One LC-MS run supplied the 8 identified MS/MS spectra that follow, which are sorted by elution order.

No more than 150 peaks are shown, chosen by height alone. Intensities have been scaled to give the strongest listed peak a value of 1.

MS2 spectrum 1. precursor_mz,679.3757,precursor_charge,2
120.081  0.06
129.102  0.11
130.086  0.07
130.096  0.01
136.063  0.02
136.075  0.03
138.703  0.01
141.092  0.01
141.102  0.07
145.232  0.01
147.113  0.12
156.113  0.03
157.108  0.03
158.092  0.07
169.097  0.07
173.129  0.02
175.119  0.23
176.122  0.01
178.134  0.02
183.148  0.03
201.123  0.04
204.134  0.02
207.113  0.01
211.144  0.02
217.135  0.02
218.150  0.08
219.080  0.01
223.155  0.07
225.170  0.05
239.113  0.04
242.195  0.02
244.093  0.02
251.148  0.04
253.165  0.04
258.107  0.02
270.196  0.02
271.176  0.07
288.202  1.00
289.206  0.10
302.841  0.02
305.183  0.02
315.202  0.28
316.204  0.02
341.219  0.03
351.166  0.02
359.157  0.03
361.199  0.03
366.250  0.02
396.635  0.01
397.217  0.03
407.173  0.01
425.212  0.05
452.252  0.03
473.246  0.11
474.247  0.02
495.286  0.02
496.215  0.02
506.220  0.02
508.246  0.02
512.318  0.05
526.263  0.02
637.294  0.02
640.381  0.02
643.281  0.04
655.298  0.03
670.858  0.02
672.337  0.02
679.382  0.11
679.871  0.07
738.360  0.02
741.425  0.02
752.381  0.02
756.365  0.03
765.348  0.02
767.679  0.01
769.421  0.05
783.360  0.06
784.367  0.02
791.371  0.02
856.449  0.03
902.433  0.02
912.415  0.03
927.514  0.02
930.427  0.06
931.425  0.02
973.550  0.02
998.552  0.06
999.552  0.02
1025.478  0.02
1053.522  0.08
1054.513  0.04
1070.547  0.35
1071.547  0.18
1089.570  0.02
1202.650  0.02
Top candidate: RIIEQESVDLR [secure, 99%]
Elemental formula: C57H100N18O20 | Monoisotopic mass: 1356.7361 Da | Precursor mass error: +0.5 ppm
Identified fragments: 157.108 [y1-H2O], 158.092 [y1-NH3], 175.119 [y1], 176.122 [y1 isotope], 242.195 [a2], 253.165 [b2-NH3], 258.107 [int EQ], 270.196 [b2], 271.176 [y2-NH3], 288.202 [y2], 289.206 [y2 isotope], 366.250 [b3-NH3], 495.286 [b4-NH3], 512.318 [b4], 640.381 [b5], 670.858 [p-NH3++], 741.425 [a6], 769.421 [b6], 856.449 [b7], 1053.522 [b9-NH3], 1070.547 [b9], 1071.547 [b9 isotope]
Likely co-fragmented peptide: SSIHTEQFIPAK, 2+, precursor 679.36. Ions: 147.113 [y1], 218.150 [y2], 315.202 [y3], 425.212 [b4], 526.263 [b5], 783.360 [b7], 930.427 [b8]

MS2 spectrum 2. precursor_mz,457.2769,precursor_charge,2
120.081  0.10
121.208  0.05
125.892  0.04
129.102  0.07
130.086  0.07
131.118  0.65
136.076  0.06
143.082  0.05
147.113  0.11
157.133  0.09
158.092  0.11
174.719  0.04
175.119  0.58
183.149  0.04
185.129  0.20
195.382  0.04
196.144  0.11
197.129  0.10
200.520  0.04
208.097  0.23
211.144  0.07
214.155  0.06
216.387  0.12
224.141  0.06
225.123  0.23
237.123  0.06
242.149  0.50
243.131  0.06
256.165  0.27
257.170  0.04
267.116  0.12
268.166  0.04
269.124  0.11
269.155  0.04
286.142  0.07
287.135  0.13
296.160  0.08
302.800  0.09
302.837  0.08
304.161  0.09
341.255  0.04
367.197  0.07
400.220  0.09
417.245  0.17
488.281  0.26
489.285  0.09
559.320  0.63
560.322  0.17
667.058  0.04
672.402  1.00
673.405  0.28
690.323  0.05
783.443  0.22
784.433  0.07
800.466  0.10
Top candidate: LQLAALER [secure, 99%]
Elemental formula: C40H72N12O12 | Monoisotopic mass: 912.5393 Da | Precursor mass error: -0.0 ppm
Identified fragments: 143.082 [int AA], 157.133 [int LA-CO], 158.092 [y1-NH3], 175.119 [y1], 185.129 [int LA], 214.155 [a2], 224.141 [b2-H2O], 225.123 [b2-NH3], 242.149 [b2], 243.131 [int LE], 256.165 [int LAA], 257.170 [int LAA isotope], 287.135 [y2-NH3], 304.161 [y2], 400.220 [y3-NH3], 417.245 [y3], 488.281 [y4], 489.285 [y4 isotope], 559.320 [y5], 560.322 [y5 isotope], 672.402 [y6], 673.405 [y6 isotope], 800.466 [y7]

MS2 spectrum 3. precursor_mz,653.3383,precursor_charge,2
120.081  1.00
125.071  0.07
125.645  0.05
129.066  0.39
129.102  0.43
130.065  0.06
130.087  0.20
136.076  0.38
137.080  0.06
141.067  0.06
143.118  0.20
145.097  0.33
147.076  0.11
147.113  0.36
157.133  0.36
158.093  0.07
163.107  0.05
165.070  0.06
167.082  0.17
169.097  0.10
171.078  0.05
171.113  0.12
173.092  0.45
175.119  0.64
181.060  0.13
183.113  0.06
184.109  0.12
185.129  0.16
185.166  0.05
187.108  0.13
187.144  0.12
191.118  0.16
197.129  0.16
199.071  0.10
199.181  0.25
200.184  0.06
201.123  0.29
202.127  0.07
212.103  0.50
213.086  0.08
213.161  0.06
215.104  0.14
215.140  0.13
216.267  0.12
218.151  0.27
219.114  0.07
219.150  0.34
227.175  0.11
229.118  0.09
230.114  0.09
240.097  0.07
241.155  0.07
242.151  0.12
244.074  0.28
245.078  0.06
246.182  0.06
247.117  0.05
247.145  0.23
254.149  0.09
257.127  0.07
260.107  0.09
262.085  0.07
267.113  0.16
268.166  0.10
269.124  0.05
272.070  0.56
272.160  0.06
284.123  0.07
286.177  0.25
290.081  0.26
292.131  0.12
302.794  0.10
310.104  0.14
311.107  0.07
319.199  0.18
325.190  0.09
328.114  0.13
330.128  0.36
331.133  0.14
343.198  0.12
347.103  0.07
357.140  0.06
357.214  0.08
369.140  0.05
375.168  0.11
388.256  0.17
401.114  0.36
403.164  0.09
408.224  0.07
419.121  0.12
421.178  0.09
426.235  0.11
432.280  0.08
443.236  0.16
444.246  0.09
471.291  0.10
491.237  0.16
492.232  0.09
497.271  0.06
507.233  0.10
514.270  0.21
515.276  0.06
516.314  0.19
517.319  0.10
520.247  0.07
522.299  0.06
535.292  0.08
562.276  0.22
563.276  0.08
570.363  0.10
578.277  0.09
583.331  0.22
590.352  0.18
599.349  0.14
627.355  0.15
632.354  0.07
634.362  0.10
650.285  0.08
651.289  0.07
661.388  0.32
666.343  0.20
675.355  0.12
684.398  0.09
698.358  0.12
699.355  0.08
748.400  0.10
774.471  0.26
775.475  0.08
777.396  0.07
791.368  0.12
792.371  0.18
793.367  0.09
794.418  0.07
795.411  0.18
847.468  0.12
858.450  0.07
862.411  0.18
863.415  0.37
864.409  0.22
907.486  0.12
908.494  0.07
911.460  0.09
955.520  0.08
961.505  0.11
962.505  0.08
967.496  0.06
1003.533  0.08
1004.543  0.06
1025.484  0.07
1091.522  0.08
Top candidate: EC(cam)EIIASALTAK [secure, 99%]
Elemental formula: C55H96N14O20S | Monoisotopic mass: 1304.6646 Da | Precursor mass error: -2.0 ppm
Identified fragments: 129.102 [y1-H2O], 130.087 [y1-NH3], 147.113 [y1], 201.123 [y2-NH3], 202.127 [y2-NH3 isotope], 218.151 [y2], 262.085 [a2], 272.070 [b2-H2O], 290.081 [b2], 319.199 [y3], 401.114 [b3-H2O], 419.121 [b3], 432.280 [y4], 590.352 [y6], 661.388 [y7], 774.471 [y8], 775.475 [y8 isotope]
Likely co-fragmented peptide: VDDIAC(cam)DLVER, 2+, precursor 652.81. Ions: 175.119 [y1], 215.104 [b2], 330.128 [b3], 516.314 [y4], 791.368 [y6], 862.411 [y7]

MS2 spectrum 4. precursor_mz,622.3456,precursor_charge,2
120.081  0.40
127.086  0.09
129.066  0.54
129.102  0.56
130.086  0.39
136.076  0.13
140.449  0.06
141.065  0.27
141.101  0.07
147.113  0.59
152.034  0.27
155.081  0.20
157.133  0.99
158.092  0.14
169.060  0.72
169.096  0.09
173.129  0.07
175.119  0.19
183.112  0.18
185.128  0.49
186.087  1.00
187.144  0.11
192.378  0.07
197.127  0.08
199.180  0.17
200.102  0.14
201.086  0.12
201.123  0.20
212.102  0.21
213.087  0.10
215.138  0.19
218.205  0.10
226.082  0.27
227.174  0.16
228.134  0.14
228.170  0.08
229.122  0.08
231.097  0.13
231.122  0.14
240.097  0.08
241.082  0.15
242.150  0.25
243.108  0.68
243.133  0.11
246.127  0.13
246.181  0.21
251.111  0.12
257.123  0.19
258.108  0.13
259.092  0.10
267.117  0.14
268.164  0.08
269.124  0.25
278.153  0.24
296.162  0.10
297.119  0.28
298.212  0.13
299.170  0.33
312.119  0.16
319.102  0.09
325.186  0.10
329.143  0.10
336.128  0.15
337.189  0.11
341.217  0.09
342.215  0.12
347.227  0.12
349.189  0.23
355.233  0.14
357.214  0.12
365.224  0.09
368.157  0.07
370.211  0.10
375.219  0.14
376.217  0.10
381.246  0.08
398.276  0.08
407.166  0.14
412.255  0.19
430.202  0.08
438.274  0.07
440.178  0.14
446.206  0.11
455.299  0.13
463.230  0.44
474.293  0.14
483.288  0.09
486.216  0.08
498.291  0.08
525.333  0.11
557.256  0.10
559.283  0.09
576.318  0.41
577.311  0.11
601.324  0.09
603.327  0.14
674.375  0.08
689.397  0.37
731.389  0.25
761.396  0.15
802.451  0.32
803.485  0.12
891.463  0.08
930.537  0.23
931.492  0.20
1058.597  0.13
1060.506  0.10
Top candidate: GQGAGALLLNAMK [secure, 99%]
Elemental formula: C53H94N16O16S | Monoisotopic mass: 1242.6754 Da | Precursor mass error: +1.0 ppm
Identified fragments: 129.102 [y1-H2O], 130.086 [y1-NH3], 147.113 [y1], 158.092 [a2], 169.060 [b2-NH3], 186.087 [b2], 200.102 [int AGA], 226.082 [b3-NH3], 242.150 [int GAL], 243.108 [b3], 257.123 [int QGA], 278.153 [y2], 297.119 [b4-NH3], 298.212 [int ALL], 299.170 [int LNA], 341.217 [int LLN], 349.189 [y3], 355.233 [int GALL], 412.255 [int LLNA], 446.206 [y4-NH3], 463.230 [y4], 559.283 [y5-NH3], 576.318 [y5], 689.397 [y6], 930.537 [y9], 1058.597 [y11]
Likely co-fragmented peptide: ALEEAGAEVEVK, 2+, precursor 622.82. Ions: 185.128 [b2], 246.181 [y2], 474.293 [y4], 674.375 [y6], 731.389 [y7], 1060.506 [y10]

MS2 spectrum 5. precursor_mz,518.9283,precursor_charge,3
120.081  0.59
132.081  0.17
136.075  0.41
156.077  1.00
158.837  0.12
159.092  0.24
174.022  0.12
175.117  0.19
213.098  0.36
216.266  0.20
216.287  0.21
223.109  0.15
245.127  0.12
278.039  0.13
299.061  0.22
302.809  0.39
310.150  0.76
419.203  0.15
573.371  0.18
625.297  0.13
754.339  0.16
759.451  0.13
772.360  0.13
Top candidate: EGIHSFTLVNFPGH [probable, 90%]
Elemental formula: C72H103N19O20 | Monoisotopic mass: 1553.7627 Da | Precursor mass error: +0.3 ppm
Identified fragments: 120.081 [immonium F], 156.077 [y1], 213.098 [y2], 245.127 [int FP], 310.150 [y3], 419.203 [b4-H2O], 754.339 [b7-H2O], 772.360 [b7]

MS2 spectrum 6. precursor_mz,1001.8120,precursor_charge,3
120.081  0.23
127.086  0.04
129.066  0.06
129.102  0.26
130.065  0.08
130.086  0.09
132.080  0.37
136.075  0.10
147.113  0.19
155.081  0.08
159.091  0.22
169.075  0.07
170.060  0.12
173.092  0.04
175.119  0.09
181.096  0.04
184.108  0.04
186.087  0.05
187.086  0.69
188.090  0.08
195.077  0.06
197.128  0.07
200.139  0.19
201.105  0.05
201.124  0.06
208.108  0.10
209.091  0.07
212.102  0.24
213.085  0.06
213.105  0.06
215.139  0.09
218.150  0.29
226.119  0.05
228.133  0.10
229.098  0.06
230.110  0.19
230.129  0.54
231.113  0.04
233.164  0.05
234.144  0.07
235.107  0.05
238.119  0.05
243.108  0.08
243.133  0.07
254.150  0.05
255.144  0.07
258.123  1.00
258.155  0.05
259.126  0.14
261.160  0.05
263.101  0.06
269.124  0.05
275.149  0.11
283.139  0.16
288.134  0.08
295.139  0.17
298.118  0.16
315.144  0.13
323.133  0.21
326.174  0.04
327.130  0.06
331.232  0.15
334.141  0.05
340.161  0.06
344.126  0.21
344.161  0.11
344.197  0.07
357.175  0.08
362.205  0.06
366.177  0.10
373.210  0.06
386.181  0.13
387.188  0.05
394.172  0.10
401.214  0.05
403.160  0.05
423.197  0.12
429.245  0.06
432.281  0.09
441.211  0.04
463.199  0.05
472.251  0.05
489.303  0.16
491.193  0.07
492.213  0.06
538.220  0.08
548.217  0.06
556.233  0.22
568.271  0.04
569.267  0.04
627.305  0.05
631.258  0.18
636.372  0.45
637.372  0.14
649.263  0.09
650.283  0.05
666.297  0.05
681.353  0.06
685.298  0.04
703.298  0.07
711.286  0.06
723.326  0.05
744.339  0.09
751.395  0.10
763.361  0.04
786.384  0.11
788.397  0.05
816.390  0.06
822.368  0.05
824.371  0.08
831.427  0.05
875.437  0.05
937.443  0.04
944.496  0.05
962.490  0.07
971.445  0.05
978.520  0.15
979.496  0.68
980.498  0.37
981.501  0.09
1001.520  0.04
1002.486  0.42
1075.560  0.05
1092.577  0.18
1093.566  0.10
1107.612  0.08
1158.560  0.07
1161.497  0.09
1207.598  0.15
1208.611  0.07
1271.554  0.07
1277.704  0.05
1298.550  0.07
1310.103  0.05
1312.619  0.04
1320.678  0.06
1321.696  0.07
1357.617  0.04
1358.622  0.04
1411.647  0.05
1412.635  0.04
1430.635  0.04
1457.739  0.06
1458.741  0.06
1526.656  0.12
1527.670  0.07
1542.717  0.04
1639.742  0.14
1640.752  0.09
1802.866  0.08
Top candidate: AWQPGGAGTDFLTEDHLDLPMDFGTIAK [secure, 99%]
Elemental formula: C135H199N33O43S | Monoisotopic mass: 3002.4120 Da | Precursor mass error: +0.7 ppm
Identified fragments: 120.081 [immonium F], 129.102 [y1-H2O], 130.086 [y1-NH3], 147.113 [y1], 159.091 [immonium W], 186.087 [int GGA], 200.139 [y2-H2O], 201.124 [y2-NH3], 212.102 [int PGG], 213.105 [int PGG isotope], 218.150 [y2], 230.129 [a2], 243.108 [int GGAG], 258.123 [b2], 259.126 [b2 isotope], 283.139 [int QPG], 331.232 [y3], 340.161 [int QPGG], 344.126 [int PMD], 344.197 [int FLT-H2O], 362.205 [int FLT], 366.177 [int DHL], 386.181 [b3], 387.188 [b3 isotope], 432.281 [y4], 441.211 [int PGGAGT], 489.303 [y5], 491.193 [int PMDF], 548.217 [int PMDFG], 636.372 [y6], 637.372 [y6 isotope], 649.263 [int PMDFGT], 751.395 [y7], 979.496 [y9], 980.498 [y9 isotope], 981.501 [y9 2nd isotope], 1075.560 [y10-NH3], 1092.577 [y10], 1207.598 [y11], 1208.611 [y11 isotope], 1320.678 [y12], 1457.739 [y13], 1458.741 [y13 isotope], 1802.866 [y16]

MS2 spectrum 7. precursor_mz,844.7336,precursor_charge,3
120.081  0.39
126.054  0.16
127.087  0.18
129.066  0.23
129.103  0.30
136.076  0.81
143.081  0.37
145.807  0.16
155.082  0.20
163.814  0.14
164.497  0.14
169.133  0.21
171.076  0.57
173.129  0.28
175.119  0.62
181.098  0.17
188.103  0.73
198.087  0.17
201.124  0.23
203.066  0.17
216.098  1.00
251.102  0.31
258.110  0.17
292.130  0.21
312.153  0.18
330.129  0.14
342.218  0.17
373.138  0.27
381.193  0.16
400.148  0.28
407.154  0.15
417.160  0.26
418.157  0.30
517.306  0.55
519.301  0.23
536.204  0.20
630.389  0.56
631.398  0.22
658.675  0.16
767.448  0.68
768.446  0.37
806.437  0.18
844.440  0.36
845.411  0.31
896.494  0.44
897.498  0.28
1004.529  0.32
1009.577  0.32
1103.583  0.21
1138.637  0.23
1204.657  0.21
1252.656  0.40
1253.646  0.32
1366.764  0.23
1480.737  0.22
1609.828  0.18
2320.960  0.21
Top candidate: NTSDVDYQEDINELEHLASALR [secure, 99%]
Elemental formula: C106H166N30O42 | Monoisotopic mass: 2531.1776 Da | Precursor mass error: +0.5 ppm
Identified fragments: 136.076 [immonium Y], 175.119 [y1], 188.103 [a2], 198.087 [b2-H2O], 203.066 [int SD], 216.098 [b2], 258.110 [int QE], 292.130 [int YQ], 330.129 [int DVD], 342.218 [y3-NH3], 373.138 [int QED], 400.148 [b4-H2O], 407.154 [int DYQ], 417.160 [int SDVD], 418.157 [b4], 517.306 [y5], 630.389 [y6], 631.398 [y6 isotope], 767.448 [y7], 768.446 [y7 isotope], 896.494 [y8], 897.498 [y8 isotope], 1009.577 [y9], 1138.637 [y10], 1252.656 [y11], 1609.828 [y14]

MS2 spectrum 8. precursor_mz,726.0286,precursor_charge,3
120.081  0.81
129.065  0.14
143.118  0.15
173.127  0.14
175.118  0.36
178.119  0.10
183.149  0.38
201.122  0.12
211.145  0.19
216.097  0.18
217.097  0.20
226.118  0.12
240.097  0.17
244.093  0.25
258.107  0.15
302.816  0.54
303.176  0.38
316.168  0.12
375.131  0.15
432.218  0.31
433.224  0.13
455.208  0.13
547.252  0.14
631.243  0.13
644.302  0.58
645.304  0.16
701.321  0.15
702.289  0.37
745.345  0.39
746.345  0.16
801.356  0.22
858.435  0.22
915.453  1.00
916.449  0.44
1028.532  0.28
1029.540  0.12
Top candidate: NEMQQAVFSILGITPDEQR [secure, 99%]
Elemental formula: C93H150N26O32S | Monoisotopic mass: 2175.0630 Da | Precursor mass error: +0.4 ppm
Identified fragments: 120.081 [immonium F], 173.127 [int SI-CO], 175.118 [y1], 201.122 [int SI], 216.097 [a2], 240.097 [int EQ-H2O], 244.093 [b2], 258.107 [int EQ], 303.176 [y2], 375.131 [b3], 432.218 [y3], 433.224 [y3 isotope], 547.252 [y4], 631.243 [b5], 644.302 [y5], 645.304 [y5 isotope], 702.289 [b6], 745.345 [y6], 746.345 [y6 isotope], 801.356 [b7], 858.435 [y7], 915.453 [y8], 916.449 [y8 isotope], 1028.532 [y9], 1029.540 [y9 isotope]

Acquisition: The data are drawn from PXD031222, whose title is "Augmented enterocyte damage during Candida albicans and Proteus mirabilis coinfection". The study covers Candida albicans and Proteus mirabilis HI4320. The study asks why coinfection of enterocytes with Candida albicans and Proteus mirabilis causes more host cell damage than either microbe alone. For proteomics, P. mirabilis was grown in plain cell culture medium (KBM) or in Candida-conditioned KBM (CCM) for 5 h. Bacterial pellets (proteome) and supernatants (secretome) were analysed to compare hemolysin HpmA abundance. The sample: strain: HI4320; medium: KBM cell culture medium; treatment: none (unconditioned medium); time: 5 h. The enzyme used for digestion was trypsin. Data acquired on Q Exactive HF.